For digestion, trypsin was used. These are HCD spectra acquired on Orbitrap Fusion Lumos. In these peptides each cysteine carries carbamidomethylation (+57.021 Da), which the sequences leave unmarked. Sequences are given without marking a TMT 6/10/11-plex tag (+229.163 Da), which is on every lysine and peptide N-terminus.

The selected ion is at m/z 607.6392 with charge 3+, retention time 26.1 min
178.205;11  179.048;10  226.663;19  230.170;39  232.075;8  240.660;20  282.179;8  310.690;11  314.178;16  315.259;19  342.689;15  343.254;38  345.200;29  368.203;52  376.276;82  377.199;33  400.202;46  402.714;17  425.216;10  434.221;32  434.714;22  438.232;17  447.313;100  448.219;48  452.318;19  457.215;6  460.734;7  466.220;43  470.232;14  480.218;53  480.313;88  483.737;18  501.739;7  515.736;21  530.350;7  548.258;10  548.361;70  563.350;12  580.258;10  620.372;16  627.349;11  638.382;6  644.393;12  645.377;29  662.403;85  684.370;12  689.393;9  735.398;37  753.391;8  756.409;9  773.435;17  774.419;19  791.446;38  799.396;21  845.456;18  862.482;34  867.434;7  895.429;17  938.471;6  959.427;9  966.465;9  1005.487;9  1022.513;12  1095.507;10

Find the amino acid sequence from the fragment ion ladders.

Charge 3+ and m/z 607.6392 put the neutral mass of the precursor at 1819.896 Da.

y ladder, starting at 19.018 for water plus a proton, read from the C-terminus:
y1 376.276: +357.258 = K(+229.16)
y2 447.313: +71.037 = A
y3 548.361: +101.048 = T
y4 662.403: +114.042 = N
y5 791.446: +129.043 = E
y6 862.482: +71.036 = A
y7 1022.513: +160.031 = C(+57.02)
Remainder from the last y ion to MH+: 798.39 = an unassigned stretch

b-ion series, N-terminus onward, starting at 1.007 (a proton):
b1 343.254: +342.247 = L/I with the terminal +229.16
b2 480.313: +137.059 = H
b3 627.349: +147.036 = M(+15.99)
b4 684.370: +57.021 = G
b5 799.396: +115.026 = perhaps D
b6 959.427: +160.031 = C(+57.02)

These steps get as far as LHM(+15.99)G<115.026>CAENTAK, leaving the gaps open. I and L are not distinguished.

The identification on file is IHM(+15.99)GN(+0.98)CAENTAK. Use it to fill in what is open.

115.026 = N(+0.98) (calculated 115.027)
Calculated mass 1819.896 Da; observed 1819.896 Da.

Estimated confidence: 0.99
What each peak is:
mz,ion
230.170,tag ion
232.075,internal CA
240.660,b2++
314.178,b3++
315.259,a1
342.689,b4++
343.254,b1
376.276,y1
400.202,b5++
447.313,y2
452.318,a2
480.218,b6++
480.313,b2
515.736,b7++
530.350,y3-H2O
548.361,y3
563.350,b3-CH4SO
580.258,b8++
620.372,b4-CH4SO
627.349,b3
644.393,y4-H2O
645.377,y4-NH3
662.403,y4
684.370,b4
735.398,b5-CH4SO
773.435,y5-H2O
774.419,y5-NH3
791.446,y5
799.396,b5
845.456,y6-NH3
862.482,y6
895.429,b6-CH4SO
959.427,b6
966.465,b7-CH4SO
1005.487,y7-NH3
1022.513,y7
1095.507,b8-CH4SO